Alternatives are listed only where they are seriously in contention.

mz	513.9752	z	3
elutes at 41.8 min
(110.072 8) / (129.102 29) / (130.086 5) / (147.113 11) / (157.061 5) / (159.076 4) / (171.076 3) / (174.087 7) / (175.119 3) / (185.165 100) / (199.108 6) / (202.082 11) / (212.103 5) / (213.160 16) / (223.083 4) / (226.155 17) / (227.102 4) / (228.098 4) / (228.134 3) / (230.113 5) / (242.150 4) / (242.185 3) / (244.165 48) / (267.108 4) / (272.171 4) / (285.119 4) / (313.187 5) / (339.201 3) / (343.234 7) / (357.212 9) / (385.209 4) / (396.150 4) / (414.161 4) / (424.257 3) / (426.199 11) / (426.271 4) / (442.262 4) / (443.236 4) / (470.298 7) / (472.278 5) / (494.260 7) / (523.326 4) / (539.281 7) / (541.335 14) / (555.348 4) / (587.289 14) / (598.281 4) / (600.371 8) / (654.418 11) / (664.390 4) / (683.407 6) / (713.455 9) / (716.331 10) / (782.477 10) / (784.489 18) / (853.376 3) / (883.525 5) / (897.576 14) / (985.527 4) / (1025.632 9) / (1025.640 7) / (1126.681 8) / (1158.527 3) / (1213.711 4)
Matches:
#1 VINSTGALALKEVPK (very high)
PTMs: none; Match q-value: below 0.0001; From protein: Dihydrolipoyl dehydrogenase (lpdA, A0A0B6AH20); Position in protein: 163-177; Taxon: Priestia megaterium; Residues whose order the peaks leave open: V1-I2, G6-A7
Explained peaks:
mz,ion
129.102,y_1-H2O
130.086,y_1-NH3
147.113,y_1
159.076,internal TG
174.087,internal NS-CO
185.165,a_2
202.082,internal NS
212.103,internal TGA-H2O
213.160,b_2
226.155,y_2-H2O
228.134,internal IN
230.113,internal TGA
242.150,internal GAL
242.185,internal LK
244.165,y_2
313.187,internal GALA
339.201,internal KEV-H2O
343.234,y_3
357.212,internal KEV
470.298,internal LKEV
472.278,y_4
600.371,y_5
713.455,y_6
784.489,y_7
897.576,y_8
1025.632,y_10
1126.681,y_11
1213.711,y_12
Probably mixed in: EAKDLLPEGFTHEGSPNGR, charge 4, m/z 514.25; its peaks: y_1 175.119, y_4 443.236, y_6 587.289, y_7 716.331, y_11 1158.527

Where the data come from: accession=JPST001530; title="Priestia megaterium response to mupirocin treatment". Material from Priestia megaterium NBRC 15308 = ATCC 14581 was analysed. Sample conditions: strain: NBRC 15308 (ATCC 14581). Cleavage enzyme: trypsin. MS instrument: Q Exactive.